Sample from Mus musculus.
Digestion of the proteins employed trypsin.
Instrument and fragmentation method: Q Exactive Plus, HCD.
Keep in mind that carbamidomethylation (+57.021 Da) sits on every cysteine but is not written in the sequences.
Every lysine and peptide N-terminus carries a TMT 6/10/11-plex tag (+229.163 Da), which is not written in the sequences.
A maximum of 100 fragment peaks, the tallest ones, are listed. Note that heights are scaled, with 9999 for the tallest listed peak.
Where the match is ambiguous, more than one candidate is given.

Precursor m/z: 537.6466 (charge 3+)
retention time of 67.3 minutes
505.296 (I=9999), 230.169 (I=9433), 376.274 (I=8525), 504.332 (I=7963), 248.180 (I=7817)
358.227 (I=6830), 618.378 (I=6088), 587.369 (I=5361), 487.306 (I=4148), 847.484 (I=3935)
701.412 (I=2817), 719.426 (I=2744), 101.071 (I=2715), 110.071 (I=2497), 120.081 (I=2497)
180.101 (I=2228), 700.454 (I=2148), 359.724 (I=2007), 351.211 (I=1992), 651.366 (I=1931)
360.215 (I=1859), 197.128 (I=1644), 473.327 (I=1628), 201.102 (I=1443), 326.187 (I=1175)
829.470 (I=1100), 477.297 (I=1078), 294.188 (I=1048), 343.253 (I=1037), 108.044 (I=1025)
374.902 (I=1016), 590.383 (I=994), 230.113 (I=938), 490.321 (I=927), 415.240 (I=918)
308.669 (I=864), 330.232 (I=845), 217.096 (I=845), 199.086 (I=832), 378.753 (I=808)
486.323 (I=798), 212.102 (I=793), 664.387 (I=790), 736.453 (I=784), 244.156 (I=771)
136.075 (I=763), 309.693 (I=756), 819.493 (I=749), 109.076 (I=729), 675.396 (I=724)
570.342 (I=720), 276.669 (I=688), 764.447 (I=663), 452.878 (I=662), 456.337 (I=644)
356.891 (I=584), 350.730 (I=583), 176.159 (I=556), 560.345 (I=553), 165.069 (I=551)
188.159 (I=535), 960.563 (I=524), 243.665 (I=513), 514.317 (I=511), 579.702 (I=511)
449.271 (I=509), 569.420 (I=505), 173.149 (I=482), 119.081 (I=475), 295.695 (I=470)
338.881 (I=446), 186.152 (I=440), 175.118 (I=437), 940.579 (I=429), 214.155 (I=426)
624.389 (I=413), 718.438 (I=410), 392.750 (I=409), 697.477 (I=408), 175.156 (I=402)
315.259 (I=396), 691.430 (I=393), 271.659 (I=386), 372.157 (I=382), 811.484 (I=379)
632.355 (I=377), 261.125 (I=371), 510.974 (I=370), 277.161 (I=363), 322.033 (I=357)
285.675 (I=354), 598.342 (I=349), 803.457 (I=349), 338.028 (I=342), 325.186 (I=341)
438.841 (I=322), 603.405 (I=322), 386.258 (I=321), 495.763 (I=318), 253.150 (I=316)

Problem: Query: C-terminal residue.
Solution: Lysine (K)

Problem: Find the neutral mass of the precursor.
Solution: 1609.918 Da [(m/z − 1.00728) × 3].

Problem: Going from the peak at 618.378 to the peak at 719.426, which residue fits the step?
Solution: Taking the difference yields 101.048, in agreement with threonine (T), residue mass 101.048.

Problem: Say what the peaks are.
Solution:
m/z 101.071: imm(Q)
m/z 120.081: imm(F)
m/z 212.102: int. TQ-H2O
m/z 230.113: int. TQ
m/z 230.169: intact tag
m/z 244.156: y2-NH3++
m/z 261.125: int. LM[+15.9949]
m/z 294.188: y3-CH4SO++
m/z 326.187: y3++
m/z 330.232: a1
m/z 358.227: b1
m/z 376.274: y1
m/z 477.297: a2
m/z 486.323: y2-H2O
m/z 487.306: y2-NH3
m/z 504.332: y2
m/z 505.296: b2
m/z 587.369: y3-CH4SO
m/z 590.383: a3
m/z 618.378: b3
m/z 651.366: y3
m/z 691.430: a4
m/z 700.454: y4-CH4SO
m/z 701.412: b4-H2O
m/z 719.426: b4
m/z 764.447: y4
m/z 819.493: a5
m/z 829.470: b5-H2O
m/z 847.484: b5
m/z 960.563: b6

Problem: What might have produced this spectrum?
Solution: {"QFLTQLM[+15.9949]QK": "almost certain, 99%"}

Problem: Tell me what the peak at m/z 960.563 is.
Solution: The signal at m/z 960.563 is annotated b6: the first 6 residues (QFLTQL), charge 1+.

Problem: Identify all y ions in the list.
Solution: y1, y2, y3 and y4.